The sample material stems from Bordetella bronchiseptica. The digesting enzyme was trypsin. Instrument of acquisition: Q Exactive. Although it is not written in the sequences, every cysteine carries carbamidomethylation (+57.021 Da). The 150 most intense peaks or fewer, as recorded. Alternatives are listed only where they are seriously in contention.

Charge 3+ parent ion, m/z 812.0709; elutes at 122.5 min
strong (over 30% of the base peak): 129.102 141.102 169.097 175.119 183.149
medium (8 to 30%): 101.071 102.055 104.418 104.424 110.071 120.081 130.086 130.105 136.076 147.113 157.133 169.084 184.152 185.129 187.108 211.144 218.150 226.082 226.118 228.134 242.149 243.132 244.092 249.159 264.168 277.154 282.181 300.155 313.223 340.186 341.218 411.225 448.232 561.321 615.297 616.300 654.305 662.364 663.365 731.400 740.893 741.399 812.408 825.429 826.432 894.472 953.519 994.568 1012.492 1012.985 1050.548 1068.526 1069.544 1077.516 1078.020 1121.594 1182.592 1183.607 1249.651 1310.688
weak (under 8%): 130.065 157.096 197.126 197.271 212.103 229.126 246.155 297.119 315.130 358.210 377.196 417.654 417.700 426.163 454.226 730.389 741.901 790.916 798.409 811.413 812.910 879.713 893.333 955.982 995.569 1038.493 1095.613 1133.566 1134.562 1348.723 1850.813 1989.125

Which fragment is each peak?
y1 175.119, y2 246.155, y3 377.196, y4 448.232, y5 561.321, y6 662.364, y7 825.429, y8 953.519, y10 1182.592, y11 1310.688, y13^2 740.893, y14^2 798.409, y18^2 1012.492, y20^2 1133.566, b2 169.097, b3 282.181, b4 411.225, b6 654.305, y2-17 229.126, y9-18 1050.548, b3-18 264.168, a2 141.102, int LA-28 157.133, int PI-28 183.149, int LA 185.129, int PI 211.144, int EN-18 226.082, int IE 243.132, int EN 244.092, int NEA-18 297.119, int NEA 315.130, int PIE 340.186, int PIEN 454.226, imm E 102.055, imm Y 136.076, int PI-28 iso1 184.152, y6 iso1 663.365, y13^2 iso1 741.399, y13^2 iso2 741.901, y7 iso1 826.432

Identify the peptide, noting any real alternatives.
{"APIENEANN[Deamidated]GLKNDKYTLAMAR": "firm"}

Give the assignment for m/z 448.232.
m/z 448.232 corresponds to y4, i.e. the last 4 residues (AMAR), charge 1+.

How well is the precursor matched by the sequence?
theoretical_mz=812.0726; error=-2.0 ppm.

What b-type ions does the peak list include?
b2, b3, b4 and b6.

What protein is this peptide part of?
Peptidyl-prolyl cis-trans isomerase (L490_1506, A0ABR4RAL3), residues 115 to 136.